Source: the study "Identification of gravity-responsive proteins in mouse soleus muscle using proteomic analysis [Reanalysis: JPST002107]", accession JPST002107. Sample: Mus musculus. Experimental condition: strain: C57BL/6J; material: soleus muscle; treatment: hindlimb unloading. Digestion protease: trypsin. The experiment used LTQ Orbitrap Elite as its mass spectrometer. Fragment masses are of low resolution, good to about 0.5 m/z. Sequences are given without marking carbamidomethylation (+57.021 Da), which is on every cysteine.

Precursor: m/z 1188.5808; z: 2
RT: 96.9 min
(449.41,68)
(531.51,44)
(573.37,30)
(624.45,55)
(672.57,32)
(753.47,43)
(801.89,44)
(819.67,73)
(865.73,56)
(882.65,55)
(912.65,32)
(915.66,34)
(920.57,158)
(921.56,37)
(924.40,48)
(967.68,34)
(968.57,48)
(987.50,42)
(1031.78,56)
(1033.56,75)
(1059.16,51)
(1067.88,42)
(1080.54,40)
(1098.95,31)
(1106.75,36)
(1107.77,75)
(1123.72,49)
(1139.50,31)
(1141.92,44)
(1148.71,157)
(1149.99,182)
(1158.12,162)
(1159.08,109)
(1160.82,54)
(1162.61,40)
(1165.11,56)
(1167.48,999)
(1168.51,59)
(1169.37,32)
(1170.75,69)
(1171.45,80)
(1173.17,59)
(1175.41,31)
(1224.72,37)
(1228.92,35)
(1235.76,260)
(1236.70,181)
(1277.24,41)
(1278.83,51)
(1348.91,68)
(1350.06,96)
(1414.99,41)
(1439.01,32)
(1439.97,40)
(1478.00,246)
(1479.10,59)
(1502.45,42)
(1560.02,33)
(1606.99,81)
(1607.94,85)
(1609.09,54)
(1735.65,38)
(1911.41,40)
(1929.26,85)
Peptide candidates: {"(carb)-ENKNLQEEISDLTEQLGSTGK": "possible, 45%", "ENK(carb)NLQEEISDLTEQLGSTGK": "possible, 40%"}
Protein's organism: Mus musculus
Labelled peaks, taking the likeliest candidate: 1235.76 y12; 1478.00 y14; 1236.70 y12 M+1; 920.57 y9; 1148.71 y11; 1607.94 y15 M+1; 1606.99 y15; 1033.56 y10; 819.67 y8; 449.41 y5; 1348.91 y13; 1479.10 y14 M+1; 624.45 b5-H2O; 882.65 b7-NH3; 1123.72 b9-H2O; 753.47 b6-NH3; 1439.97 b12-NH3; 921.56 y9 M+1; 1228.92 b10; 1439.01 b12-H2O